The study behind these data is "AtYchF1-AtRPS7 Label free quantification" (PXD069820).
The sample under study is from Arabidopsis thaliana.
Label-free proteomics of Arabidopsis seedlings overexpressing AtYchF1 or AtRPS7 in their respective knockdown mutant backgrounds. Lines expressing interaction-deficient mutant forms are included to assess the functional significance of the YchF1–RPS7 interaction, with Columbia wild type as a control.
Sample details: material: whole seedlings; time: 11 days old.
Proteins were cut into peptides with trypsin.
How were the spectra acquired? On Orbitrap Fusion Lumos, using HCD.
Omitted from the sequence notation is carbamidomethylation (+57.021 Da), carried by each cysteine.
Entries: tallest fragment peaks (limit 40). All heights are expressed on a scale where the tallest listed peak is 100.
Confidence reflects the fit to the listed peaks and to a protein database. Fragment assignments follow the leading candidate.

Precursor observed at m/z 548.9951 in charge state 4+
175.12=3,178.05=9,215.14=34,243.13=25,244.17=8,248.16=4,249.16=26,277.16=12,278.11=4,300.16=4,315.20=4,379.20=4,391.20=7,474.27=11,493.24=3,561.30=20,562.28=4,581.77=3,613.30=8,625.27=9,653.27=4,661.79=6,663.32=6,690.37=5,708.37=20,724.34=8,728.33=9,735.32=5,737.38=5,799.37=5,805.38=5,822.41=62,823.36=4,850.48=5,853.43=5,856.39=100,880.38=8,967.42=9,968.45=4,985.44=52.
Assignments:
| m/z | ion |
|---|---|
| 244.17 | y2 |
| 315.20 | y3 |
| 581.77 | y10++ |
| 661.79 | y11++ |
| 735.32 | y12++ |
| 625.27 | b5 |
| 724.34 | b6 |
Top candidate: KSDMYVFCCSYSHNVAPK - probable
Modified residues: only the fixed ones
Molecular formula: C95H141N25O29S3
Calculated mass: 2191.9489 Da
Mass error: +1.1 ppm
Explained intensity: 8%
Cleavages seen: 6 of 17
Neutral mass: 2191.951 Da
Apparently also in the isolation window: IEGADSFMTK [z=2] - b2 243.13, y2 248.16, b3 300.16, y3 379.20, y5 613.30, y6 728.33, y7 799.37, y8 856.39